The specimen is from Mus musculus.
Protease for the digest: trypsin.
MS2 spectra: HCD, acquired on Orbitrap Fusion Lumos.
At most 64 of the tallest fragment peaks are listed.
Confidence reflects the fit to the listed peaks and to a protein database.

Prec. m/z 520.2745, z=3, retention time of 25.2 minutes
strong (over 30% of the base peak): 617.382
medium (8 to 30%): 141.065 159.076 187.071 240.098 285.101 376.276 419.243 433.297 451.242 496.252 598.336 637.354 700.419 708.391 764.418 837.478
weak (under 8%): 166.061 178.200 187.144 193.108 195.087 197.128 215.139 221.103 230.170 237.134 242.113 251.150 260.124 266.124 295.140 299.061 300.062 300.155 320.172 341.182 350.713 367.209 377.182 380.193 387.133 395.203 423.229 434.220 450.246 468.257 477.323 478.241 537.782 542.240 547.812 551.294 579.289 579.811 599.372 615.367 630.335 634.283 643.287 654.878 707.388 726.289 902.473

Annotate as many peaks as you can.
- y1 +K(tmt), 376.276
- y2 +G, 433.297
- y4 +PS, 617.382
- y5 +M(ox), 764.418
- y6++ +H, 451.242
- y8++ +TV, 551.294
- y9++ +G, 579.811
- y10++ +T, 630.335
- b2 +GE, 187.071
- b3 +I, 300.155
- y4-H2O, 599.372
- y5-CH4SO, 700.419
- y6-CH4SO, 837.478
- y6-CH4SO++, 419.243
- y9-CH4SO++, 547.812
- y10-CH4SO++, 598.336
- a2, 159.076
- int PSG, 242.113
- int TGT, 260.124
- int GTVH, 395.203
- tag ion, 230.170

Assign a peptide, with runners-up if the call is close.
- GEITGTVHM(ox)PSGK(tmt) - confident, 99%

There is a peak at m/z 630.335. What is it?
Assignment for m/z 630.335: y10++, i.e. the last 10 residues (TGTVHMPSGK), charge 2+.